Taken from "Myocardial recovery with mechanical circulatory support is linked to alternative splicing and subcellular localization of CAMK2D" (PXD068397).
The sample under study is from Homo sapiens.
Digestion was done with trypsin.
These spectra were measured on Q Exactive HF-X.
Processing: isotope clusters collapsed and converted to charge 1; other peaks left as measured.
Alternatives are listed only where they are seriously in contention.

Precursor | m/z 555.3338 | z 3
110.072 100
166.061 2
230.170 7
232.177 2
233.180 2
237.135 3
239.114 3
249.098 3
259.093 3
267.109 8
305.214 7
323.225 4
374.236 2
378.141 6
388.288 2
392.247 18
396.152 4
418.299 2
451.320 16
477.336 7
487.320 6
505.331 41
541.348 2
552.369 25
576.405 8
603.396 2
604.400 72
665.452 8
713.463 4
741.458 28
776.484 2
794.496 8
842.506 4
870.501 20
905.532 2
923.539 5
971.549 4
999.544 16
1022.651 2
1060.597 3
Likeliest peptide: [TMTpro]-SIVHEEITK[TMTpro]
Confidence: 99%
Matched intensity: 94%
Cleavages seen: 8 of 8
Source protein: Titin (TTN, Q8WZ42)
Measured neutral mass: 1662.980 Da
Order taken from the database: none
Annotation:
ion	m/z
H immonium	110.072
int(VH)	237.135
int(HE-CO)	239.114
int(HE-H2O)	249.098
int(EE)	259.093
int(HE)	267.109
cleaved tag	305.214
int(HEE-H2O)	378.141
b1	392.247
int(HEE)	396.152
y1	451.320
a2	477.336
b2-H2O	487.320
b2	505.331
y2	552.369
a3	576.405
b3	604.400
y3	665.452
a4	713.463
b4	741.458
y4-H2O	776.484
y4	794.496
a5	842.506
b5	870.501
y5-H2O	905.532
y5	923.539
a6	971.549
b6	999.544
y6	1060.597